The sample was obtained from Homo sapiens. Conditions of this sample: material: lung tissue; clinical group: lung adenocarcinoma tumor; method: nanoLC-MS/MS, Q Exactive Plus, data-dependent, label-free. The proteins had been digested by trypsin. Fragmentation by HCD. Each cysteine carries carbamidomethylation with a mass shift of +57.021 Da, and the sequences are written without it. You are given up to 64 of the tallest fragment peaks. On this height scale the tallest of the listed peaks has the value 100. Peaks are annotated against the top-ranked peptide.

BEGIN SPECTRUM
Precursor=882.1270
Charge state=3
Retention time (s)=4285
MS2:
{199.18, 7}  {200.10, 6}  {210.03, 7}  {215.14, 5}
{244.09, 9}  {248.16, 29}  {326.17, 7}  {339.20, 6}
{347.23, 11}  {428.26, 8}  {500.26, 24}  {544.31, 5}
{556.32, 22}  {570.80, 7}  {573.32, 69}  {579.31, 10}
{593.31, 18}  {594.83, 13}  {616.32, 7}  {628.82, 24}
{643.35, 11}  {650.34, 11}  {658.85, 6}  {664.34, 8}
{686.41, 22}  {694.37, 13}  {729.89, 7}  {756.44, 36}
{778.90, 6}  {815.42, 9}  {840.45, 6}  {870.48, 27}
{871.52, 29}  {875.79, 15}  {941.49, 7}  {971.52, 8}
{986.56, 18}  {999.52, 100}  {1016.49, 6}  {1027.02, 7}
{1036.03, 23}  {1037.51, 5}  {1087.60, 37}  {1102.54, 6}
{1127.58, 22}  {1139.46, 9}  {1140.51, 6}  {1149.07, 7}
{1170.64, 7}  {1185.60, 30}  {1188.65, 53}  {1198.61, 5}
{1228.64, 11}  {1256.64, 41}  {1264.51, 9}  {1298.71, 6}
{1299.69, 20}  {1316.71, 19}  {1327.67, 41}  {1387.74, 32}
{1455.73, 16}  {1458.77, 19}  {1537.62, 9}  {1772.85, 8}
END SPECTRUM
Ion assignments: b9 (999.52), y5 (573.32), y11 (1188.65), b12 (1327.67), b11 (1256.64), y10 (1087.60), b7 (756.44), y13 (1387.74), b10 (1185.60), y8 (871.52), y2 (248.16), b8 (870.48), b9 2+ (500.26), b11 2+ (628.82), b19 2+ (1036.03), y6 (686.41), b5 (556.32), y14 (1458.77), y12 (1316.71), y9 (986.56), b10 2+ (593.31), b13 (1455.73), parent-H2O 3+ (875.79), y11 2+ (594.83), y13 2+ (694.37), b6 (643.35), a11 (1228.64), y3 (347.23), y12-NH3 2+ (650.34), int(NE) (244.09), b4 (428.26), b16 (1772.85), a9 (971.52), b12 2+ (664.34), y11-H2O (1170.64), b21 2+ (1149.07), int(PEV) (326.17), b19-H2O 2+ (1027.02), y14 2+ (729.89), y12 2+ (658.85), y12-H2O (1298.71), b14 2+ (778.90), int(AQ) (200.10), b22 2+ (1198.61), y10 2+ (544.31)
Ranked matches:
#1 RSALQSINEWAAQTTDGKLPEVTK at M+1 [90%]
Mods: none; Calculated mass: 2642.3664 Da; Backbone bonds with an ion: 17 of 23; From protein: Serpin H1 (SERPINH1, P50454); Position in protein: 167-190; Taxon: Homo sapiens; Measured neutral mass: 2643.359 Da (M+1 peak)